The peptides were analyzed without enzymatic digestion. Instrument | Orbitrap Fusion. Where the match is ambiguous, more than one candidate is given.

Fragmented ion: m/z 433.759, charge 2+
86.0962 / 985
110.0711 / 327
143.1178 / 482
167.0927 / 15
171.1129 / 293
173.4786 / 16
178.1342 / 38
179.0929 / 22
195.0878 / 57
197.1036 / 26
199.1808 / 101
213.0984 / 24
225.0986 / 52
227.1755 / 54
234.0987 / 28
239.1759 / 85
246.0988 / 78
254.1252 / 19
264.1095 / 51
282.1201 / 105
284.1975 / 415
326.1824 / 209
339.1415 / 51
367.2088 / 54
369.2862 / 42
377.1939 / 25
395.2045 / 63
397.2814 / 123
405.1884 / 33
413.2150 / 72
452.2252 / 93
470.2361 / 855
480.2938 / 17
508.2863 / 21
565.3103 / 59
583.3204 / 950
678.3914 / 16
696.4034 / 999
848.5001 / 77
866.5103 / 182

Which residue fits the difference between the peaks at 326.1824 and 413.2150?
The gap comes to 87.0326. The residue that fits is serine (S), residue mass 87.0320.

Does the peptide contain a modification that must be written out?
Nope.

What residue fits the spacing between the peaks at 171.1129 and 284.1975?
Subtraction gives 113.0846, which matches the residue mass of leucine or isoleucine (L/I) (113.0841).

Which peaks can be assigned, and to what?
696.4034 [y(7)], 86.0962 [imm L/I], 583.3204 [y(6)], 470.2361 [y(5)], 143.1178 [a(2)], 284.1975 [b(3)], 110.0711 [imm H], 171.1129 [b(2)], 326.1824 [y(3)], 866.5103 [precursor], 397.2814 [b(4)], 282.1201 [int GSH], 199.1808 [int LL-CO], 452.2252 [y(5)-H2O], 413.2150 [y(4)], 395.2045 [y(4)-H2O], 565.3103 [y(6)-H2O], 195.0878 [int HG], 227.1755 [int LL], 225.0986 [int SH], 264.1095 [int GSH-H2O], 339.1415 [int GSHG], 369.2862 [a(4)], 197.1036 [int SH-CO], 678.3914 [b(7)], 167.0927 [int HG-CO]

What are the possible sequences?
GLLLGSHGL
Confidence: 99%
Alternatives: -